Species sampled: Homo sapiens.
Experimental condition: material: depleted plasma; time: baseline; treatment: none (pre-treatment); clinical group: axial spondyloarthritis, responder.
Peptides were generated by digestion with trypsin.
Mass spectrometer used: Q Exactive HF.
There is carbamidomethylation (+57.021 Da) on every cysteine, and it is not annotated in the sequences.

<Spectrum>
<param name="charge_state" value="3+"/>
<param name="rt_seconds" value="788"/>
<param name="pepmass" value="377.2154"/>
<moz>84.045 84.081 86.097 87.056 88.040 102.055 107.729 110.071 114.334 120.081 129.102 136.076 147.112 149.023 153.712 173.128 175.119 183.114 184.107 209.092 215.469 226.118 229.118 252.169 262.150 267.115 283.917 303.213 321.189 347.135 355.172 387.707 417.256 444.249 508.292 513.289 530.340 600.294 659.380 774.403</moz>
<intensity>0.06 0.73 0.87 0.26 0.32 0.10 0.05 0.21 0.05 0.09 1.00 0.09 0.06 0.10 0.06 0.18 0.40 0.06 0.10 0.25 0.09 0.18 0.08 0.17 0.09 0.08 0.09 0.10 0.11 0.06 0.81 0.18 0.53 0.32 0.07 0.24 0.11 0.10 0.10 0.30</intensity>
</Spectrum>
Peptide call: NKLDELNKR (99%)
Mods: none
Elemental formula: C47H84N16O16
Monoisotopic mass: 1128.6251 Da
Explained intensity: 55%
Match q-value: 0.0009
Source protein: Autotaxin (ENPP2, Q13822)
Location: 577-585
Annotated peaks:
- imm. E-18, 84.045
- imm. K-17, 84.081
- imm. L/I, 86.097
- a1, 87.056
- imm. D, 88.040
- imm. E, 102.055
- y1, 175.119
- b2-17, 226.118
- LD internal, 229.118
- y2, 303.213
- y5-18^2, 321.189
- y6^2, 387.707
- y3, 417.256
- y7^2, 444.249
- y8^2, 508.292
- y4, 530.340
- b5, 600.294
- y5, 659.380
- y6, 774.403